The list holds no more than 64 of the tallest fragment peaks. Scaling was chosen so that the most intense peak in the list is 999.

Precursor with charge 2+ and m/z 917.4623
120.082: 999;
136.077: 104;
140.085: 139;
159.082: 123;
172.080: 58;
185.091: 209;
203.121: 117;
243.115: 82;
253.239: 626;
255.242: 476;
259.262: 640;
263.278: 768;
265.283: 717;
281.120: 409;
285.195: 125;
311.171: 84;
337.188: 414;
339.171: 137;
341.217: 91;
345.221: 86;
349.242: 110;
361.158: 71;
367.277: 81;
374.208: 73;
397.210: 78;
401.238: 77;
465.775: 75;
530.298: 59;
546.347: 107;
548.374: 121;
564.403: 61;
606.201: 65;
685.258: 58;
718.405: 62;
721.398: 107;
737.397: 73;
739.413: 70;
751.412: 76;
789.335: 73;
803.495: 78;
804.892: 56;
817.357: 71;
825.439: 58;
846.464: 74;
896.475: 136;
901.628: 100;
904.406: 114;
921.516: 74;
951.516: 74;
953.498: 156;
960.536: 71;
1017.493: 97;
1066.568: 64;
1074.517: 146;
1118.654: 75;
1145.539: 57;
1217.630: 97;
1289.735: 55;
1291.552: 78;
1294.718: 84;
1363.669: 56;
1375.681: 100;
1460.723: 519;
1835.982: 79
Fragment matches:
904.406	y10
1017.493	y11
1074.517	y12
1145.539	y13
1363.669	y15
1460.723	y16
374.208	b3
1217.630	b12
120.082	F immonium
Interpretation: [+42.0106]-ALFPAFAGLSEASGGGPSR, 0.90
Monoisotopic mass: 1832.9057 Da; Matched intensity: 21%; Cleavages seen: 7 of 18; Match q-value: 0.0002; Observed mass: 1832.910 Da; Residues whose order the peaks leave open: A1-F3, A5-F6, S10-A12, S13-R19

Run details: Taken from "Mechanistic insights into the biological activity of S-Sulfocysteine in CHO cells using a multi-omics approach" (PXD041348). Material from Cricetulus griseus was analysed. Recorded for this sample: run type: fraction series; strain: CHO-K1 GS; material: cells; extract: tryptic peptides, high pH reversed-phase fraction; fraction: fraction 3. Protease for the digest: trypsin. Run on timsTOF Pro.